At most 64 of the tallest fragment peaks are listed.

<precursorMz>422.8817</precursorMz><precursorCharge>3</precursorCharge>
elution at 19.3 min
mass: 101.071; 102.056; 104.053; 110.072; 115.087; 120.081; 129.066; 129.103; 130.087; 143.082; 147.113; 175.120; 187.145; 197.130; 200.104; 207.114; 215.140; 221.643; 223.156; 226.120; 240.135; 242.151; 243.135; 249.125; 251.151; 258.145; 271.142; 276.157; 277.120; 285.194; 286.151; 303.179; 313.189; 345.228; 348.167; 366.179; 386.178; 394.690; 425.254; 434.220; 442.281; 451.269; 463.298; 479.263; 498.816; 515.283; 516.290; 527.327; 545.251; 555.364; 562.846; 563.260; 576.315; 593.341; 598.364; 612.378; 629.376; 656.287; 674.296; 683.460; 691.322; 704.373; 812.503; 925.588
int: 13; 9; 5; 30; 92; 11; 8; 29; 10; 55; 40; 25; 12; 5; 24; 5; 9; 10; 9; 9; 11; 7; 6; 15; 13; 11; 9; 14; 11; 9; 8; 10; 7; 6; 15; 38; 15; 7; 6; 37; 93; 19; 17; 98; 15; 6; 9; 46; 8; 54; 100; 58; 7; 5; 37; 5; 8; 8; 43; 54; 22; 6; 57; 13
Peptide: HIDLPQEMQR, very strong
Error: +3.6 ppm | Cleavages seen: 8 of 9 | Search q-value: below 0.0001 | From protein: SPFH domain/Band 7 family protein (DVU_3355, Q725R9) | Protein positions: 159-168 | Species: Nitratidesulfovibrio vulgaris | Precursor neutral mass: 1265.623 Da | Residues the ladder does not order: H1-I2
Marked peaks:
imm. Q 101.071
imm. E 102.056
imm. M 104.053
imm. H 110.072
y1 175.120
a2 223.156
b4++ 240.135
b2 251.151
y2-NH3 286.151
y2 303.179
b3-H2O 348.167
b3 366.179
y6-NH3++ 386.178
y6++ 394.690
y3 434.220
a4 451.269
b4 479.263
y4-H2O 545.251
y4 563.260
b5 576.315
y5-NH3 674.296
y5 691.322
b6 704.373
Apparently also in the isolation window: AAAGALEKLPVAR, charge 3, m/z 422.92; its peaks: b2 143.082, b4 271.142, y3 345.228, y4 442.281, y5 555.364, y6 683.460, y7 812.503, y8 925.588

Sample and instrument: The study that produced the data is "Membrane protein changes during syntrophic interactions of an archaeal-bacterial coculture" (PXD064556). The study's record names Nitratidesulfovibrio vulgaris str. Hildenborough and Methanococcus maripaludis S2. Recorded for this sample: material: whole cells; medium: CCMA medium, anaerobic, 37 °C; time: stationary phase. Digestion of the proteins employed trypsin. Fragmentation was carried out by HCD, with Orbitrap Exploris 480 as the instrument.